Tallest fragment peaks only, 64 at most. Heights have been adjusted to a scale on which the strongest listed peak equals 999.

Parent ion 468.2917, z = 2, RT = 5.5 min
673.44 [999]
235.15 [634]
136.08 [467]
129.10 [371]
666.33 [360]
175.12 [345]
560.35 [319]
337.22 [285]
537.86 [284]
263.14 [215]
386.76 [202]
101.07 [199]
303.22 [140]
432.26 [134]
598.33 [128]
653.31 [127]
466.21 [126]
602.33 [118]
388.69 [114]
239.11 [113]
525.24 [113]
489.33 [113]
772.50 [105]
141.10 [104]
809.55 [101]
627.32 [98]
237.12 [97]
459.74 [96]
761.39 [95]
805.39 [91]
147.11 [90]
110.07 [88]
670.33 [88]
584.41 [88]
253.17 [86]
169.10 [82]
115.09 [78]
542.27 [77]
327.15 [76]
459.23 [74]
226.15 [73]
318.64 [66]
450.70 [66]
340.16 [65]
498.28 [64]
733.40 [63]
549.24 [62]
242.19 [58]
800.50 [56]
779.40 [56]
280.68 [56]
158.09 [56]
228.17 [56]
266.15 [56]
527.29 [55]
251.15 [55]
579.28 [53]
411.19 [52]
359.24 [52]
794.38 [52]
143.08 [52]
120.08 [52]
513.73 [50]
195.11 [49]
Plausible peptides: {"YVLKEKR": "99%"}
Calculated monoisotopic mass: 934.5600 Da; Share of listed intensity explained: 45%; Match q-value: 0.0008; Protein's organism: Acididesulfobacillus acetoxydans; Order not shown by the fragments: none
Peak assignments: 136.08 = imm(Y); 158.09 = y1-NH3; 175.12 = y1; 235.15 = a2; 242.19 = internal-LK; 263.14 = b2; 280.68 = y4++; 303.22 = y2; 337.22 = y5++; 386.76 = y6++; 432.26 = y3; 560.35 = y4; 673.44 = y5; 772.50 = y6

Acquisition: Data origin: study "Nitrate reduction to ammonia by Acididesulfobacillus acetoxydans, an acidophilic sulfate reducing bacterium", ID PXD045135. The material is from Acididesulfobacillus acetoxydans. Sample details: strain: DSM 29876; material: cells; medium: anoxic basal medium with glycerol and yeast extract; time: mid-exponential phase; treatment: sulfate as electron acceptor (20 mM sulfate). Protease for the digest: trypsin. Fragmentation was carried out by HCD, with Orbitrap Exploris 480 as the instrument.